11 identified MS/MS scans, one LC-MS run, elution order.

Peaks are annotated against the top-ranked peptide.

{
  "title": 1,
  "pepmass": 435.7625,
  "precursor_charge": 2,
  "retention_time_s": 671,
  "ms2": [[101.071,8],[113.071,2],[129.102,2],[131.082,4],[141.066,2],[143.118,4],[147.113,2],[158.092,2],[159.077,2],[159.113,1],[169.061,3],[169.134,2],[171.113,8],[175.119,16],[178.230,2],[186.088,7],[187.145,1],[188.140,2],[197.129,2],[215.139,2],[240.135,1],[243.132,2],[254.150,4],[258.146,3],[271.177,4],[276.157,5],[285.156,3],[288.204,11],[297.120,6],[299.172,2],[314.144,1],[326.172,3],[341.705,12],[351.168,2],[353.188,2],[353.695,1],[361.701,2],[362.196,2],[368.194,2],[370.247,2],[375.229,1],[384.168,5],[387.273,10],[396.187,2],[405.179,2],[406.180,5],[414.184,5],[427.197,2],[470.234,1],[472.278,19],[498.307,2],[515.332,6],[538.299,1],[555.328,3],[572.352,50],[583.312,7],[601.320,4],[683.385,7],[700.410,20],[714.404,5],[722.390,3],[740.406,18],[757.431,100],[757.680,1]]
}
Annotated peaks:
175.119  y1 +R
288.204  y2 +I
387.273  y3 +V
515.332  y4 +Q
572.352  y5 +G
700.410  y6 +Q
757.431  y7 +G
171.113  b2 +IG
299.172  b3 +Q
158.092  y1-17
370.247  y3-17
498.307  y4-17
555.328  y5-17
683.385  y6-17
740.406  y7-17
143.118  a2
271.177  a3
186.088  internal GQ
285.156  internal GQV
314.144  internal QGQ
101.071  Imm-Q
Proposed sequence: IGQGQVIR
Est. probability: 0.99
Formula: C37H67N13O11
Calculated monoisotopic mass: 869.5083 Da
Order taken from the database: none

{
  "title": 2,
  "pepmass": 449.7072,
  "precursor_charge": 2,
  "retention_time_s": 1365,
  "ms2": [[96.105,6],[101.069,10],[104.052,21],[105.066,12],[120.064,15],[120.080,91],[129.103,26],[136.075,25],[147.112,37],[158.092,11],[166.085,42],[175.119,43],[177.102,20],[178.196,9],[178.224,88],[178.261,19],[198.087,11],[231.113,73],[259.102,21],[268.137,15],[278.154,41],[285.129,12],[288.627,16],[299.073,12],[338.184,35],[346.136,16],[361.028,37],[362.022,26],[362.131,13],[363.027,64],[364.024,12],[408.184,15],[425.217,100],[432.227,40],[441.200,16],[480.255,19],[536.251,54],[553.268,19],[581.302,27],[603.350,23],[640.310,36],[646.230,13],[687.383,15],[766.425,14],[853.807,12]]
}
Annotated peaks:
175.119  y1 +R
338.184  y2 +Y
425.217  y3 +S
553.268  y4 +Q
640.310  y5 +S
346.136  b3 +(pyro)-QFS
158.092  y1-17
408.184  y3-17
536.251  y4-17
268.137  y4-18^2
231.113  a2
441.200  p-17^2
120.080  Imm-F
136.075  Imm-Y
Proposed sequence: (pyro)-QFSQSYR
Est. probability: 0.99
Formula: C40H55N11O13
Calculated monoisotopic mass: 897.3981 Da
Order taken from the database: Q1-F2

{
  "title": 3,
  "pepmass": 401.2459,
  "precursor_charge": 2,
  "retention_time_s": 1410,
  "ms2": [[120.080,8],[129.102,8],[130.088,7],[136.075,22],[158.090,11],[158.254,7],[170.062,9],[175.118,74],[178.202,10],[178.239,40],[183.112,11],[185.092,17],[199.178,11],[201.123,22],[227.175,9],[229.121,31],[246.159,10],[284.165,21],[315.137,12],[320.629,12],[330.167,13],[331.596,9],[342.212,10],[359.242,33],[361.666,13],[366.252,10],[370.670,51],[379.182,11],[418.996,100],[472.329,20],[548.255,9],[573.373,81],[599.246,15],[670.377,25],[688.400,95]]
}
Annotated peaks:
175.118  y1 +R
246.159  y2 +A
359.242  y3 +L
472.329  y4 +I
573.373  y5 +T
688.400  y6 +D
229.121  b2 +ID
330.167  b3 +T
158.090  y1-17
342.212  y3-17
670.377  y6-18
201.123  a2
227.175  internal IL
Proposed sequence: IDTILAR
Est. probability: 0.99
Formula: C35H64N10O11
Calculated monoisotopic mass: 800.4756 Da
Order taken from the database: none

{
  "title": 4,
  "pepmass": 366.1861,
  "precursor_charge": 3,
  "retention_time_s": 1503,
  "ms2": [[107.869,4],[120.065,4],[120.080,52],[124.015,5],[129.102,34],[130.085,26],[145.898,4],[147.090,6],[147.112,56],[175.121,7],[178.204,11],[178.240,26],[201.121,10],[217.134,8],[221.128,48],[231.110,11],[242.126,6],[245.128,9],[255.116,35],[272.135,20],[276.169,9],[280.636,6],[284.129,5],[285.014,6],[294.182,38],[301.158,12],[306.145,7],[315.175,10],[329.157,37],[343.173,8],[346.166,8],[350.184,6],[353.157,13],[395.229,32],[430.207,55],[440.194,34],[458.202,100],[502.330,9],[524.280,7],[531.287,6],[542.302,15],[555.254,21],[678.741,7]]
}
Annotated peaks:
147.112  y1 +K
294.182  y2 +F
395.229  y3 +T
542.302  y4 +F
272.135  b2 +DR
329.157  b3 +G
458.202  b4 +E
555.254  b5 +P
129.102  y1-18
130.085  y1-17
276.169  y2-18
524.280  y4-18
440.194  b4-18
301.158  a3
430.207  a4
217.134  internal PF-28
245.128  internal PF
343.173  internal RGE
120.080  Imm-F
Proposed sequence: DRGEPFTFK
Est. probability: 0.99
Formula: C50H73N13O15
Calculated monoisotopic mass: 1095.5349 Da
Order taken from the database: D1-R2

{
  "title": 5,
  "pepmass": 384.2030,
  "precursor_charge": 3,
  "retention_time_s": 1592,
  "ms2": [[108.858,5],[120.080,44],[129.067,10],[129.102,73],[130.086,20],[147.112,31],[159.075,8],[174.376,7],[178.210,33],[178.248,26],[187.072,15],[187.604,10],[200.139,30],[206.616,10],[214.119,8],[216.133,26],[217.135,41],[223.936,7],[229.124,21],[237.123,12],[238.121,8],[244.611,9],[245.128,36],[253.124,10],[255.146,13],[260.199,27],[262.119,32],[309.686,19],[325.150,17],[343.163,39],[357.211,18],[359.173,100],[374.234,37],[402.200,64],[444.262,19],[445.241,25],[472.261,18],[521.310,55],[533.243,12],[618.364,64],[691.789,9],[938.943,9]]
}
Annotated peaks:
147.112  y1 +K
260.199  y2 +L
374.234  y3 +N
521.310  y4 +F
618.364  y5 +P
309.686  y5^2
216.133  b2 +SK
402.200  b4 +GE
533.243  b5 +M
129.102  y1-18
130.086  y1-17
357.211  y3-17
255.146  b3-18
359.173  internal PFN
472.261  internal PFNL
120.080  Imm-F
Proposed sequence: SKGEMPFNLK
Est. probability: 0.99
Formula: C51H83N13O15S
Calculated monoisotopic mass: 1149.5852 Da
Order taken from the database: S1-K2, G3-E4

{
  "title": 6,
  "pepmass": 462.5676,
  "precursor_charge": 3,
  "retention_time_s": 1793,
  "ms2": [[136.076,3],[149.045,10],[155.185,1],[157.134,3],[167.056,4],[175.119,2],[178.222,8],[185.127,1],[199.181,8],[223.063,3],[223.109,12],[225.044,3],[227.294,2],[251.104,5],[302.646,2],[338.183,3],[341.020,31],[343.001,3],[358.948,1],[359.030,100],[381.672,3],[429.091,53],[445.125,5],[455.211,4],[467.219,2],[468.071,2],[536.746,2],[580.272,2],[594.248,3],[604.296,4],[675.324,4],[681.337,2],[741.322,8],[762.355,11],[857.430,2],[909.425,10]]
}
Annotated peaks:
175.119  y1 +R
338.183  y2 +Y
467.219  y3 +E
604.296  y4 +H
302.646  y4^2
675.324  y5 +A
762.355  y6 +S
381.672  y6^2
909.425  y7 +F
455.211  y7^2
536.746  y8^2 +Y
580.272  y9^2 +S
199.181  a2
136.076  Imm-Y
Proposed sequence: LISYFSAHEYR
Est. probability: 0.99
Formula: C65H92N16O18
Calculated monoisotopic mass: 1384.6776 Da
Order taken from the database: none

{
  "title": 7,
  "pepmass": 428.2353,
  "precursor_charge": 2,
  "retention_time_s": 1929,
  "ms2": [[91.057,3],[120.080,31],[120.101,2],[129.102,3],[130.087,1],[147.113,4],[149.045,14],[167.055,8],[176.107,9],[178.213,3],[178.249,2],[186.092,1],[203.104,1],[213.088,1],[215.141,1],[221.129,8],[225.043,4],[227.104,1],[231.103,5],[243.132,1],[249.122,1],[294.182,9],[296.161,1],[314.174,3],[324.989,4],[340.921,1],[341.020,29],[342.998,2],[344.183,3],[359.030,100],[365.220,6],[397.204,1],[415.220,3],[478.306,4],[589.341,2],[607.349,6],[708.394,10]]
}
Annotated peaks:
147.113  y1 +K
294.182  y2 +F
365.220  y3 +A
478.306  y4 +L
607.349  y5 +E
708.394  y6 +T
249.122  b2 +FT
129.102  y1-18
130.087  y1-17
589.341  y5-18
221.129  a2
296.161  internal ELA-18
314.174  internal ELA
344.183  internal TEL
415.220  internal TELA
120.080  Imm-F
Proposed sequence: FTELAFK
Est. probability: 0.99
Formula: C42H62N8O11
Calculated monoisotopic mass: 854.4538 Da
Order taken from the database: none

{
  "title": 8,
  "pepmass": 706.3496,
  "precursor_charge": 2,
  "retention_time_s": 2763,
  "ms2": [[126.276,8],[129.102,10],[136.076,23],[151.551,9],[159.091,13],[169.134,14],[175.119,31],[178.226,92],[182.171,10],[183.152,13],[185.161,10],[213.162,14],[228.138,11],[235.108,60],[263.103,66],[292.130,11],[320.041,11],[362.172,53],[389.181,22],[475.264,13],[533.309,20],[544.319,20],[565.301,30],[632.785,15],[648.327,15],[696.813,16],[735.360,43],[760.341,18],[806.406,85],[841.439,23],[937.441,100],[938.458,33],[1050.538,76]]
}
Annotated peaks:
175.119  y1 +R
533.309  y5
648.327  y6 +D
735.360  y7 +S
806.406  y8 +A
937.441  y9 +M
1050.538  y10 +L
263.103  b2 +DF
362.172  b3 +V
475.264  b4 +L
235.108  a2
213.162  internal VL
Proposed sequence: DFVLMASDVTSAR
Est. probability: 0.99
Formula: C60H98N16O21S
Calculated monoisotopic mass: 1410.6813 Da
Order taken from the database: D1-F2, V9-A12

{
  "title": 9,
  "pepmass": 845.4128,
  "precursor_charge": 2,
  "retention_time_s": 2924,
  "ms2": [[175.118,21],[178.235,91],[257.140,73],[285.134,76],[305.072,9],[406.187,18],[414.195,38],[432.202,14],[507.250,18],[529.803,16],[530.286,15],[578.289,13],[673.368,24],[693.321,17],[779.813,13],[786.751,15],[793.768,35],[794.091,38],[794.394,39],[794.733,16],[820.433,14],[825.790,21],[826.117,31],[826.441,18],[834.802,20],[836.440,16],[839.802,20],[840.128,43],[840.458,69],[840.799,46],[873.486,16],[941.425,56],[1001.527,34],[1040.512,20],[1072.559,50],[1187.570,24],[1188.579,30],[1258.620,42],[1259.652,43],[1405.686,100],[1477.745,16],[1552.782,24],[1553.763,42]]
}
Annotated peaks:
175.118  y1 +R
673.368  y6
1001.527  y10
1072.559  y11 +A
1187.570  y12 +D
1258.620  y13 +A
1405.686  y14 +F
1552.782  y15 +F
285.134  b2 +HF
432.202  b3 +F
414.195  b3-18
257.140  a2
1188.579  y12 isotope
Proposed sequence: HFFADAGAAEAALGWR
Est. probability: 0.99
Formula: C78H108N22O21
Calculated monoisotopic mass: 1688.8059 Da
Order taken from the database: G7-E10, A11-W15

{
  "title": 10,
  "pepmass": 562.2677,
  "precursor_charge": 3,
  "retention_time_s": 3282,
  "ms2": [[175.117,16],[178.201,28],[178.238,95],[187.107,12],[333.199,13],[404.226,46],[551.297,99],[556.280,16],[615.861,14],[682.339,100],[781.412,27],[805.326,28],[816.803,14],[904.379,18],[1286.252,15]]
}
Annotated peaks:
175.117  y1 +R
404.226  y4 +ATG
551.297  y5 +F
682.339  y6 +M
781.412  y7 +V
805.326  b8
904.379  b9 +V
Proposed sequence: DGSTVETDVVMFATGR
Est. probability: 0.90
Formula: C70H113N19O27S
Calculated monoisotopic mass: 1683.7774 Da
Order taken from the database: D1-D8, A13-G15

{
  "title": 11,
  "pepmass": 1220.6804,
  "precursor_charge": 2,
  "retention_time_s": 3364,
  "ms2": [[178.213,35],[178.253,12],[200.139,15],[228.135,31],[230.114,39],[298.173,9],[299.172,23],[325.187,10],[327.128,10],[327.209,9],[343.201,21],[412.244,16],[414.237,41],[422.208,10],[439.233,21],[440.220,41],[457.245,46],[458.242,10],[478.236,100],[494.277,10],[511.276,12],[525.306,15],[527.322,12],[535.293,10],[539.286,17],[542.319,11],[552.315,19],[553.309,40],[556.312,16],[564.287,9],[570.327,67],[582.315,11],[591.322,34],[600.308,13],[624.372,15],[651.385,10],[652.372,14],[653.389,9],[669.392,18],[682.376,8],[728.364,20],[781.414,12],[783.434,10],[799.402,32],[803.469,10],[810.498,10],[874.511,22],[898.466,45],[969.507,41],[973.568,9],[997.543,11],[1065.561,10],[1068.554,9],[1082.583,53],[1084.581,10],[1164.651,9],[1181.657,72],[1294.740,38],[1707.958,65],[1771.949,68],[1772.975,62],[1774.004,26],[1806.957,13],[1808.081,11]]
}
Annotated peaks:
478.236  y4
591.322  y5 +I
803.469  y7 +LV
874.511  y8 +A
973.568  y9 +V
1771.949  y18
230.114  b3 +SAA
343.201  b4 +L
457.245  b5 +N
570.327  b6 +I
669.392  b7 +V
414.237  y4-64
527.322  y5-64
325.187  b4-18
439.233  b5-18
440.220  b5-17
552.315  b6-18
651.385  b7-18
652.372  b7-17
299.172  internal ALN
Proposed sequence: SAALNIVPTTTGAAQAVALVIPSM(ox)K
Est. probability: 0.90
Formula: C107H186N28O34S
Calculated monoisotopic mass: 2439.3407 Da
Order taken from the database: S1-A3, P8-A16, L19-V20, P22-K25

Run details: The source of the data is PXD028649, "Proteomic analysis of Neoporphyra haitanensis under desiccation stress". Organism: Pyropia haitanensis. Conditions of this sample: material: thalli; treatment: desiccation to 5% relative water content. enzyme=trypsin. Fragmentation by HCD; spectra measured on Orbitrap Fusion Lumos.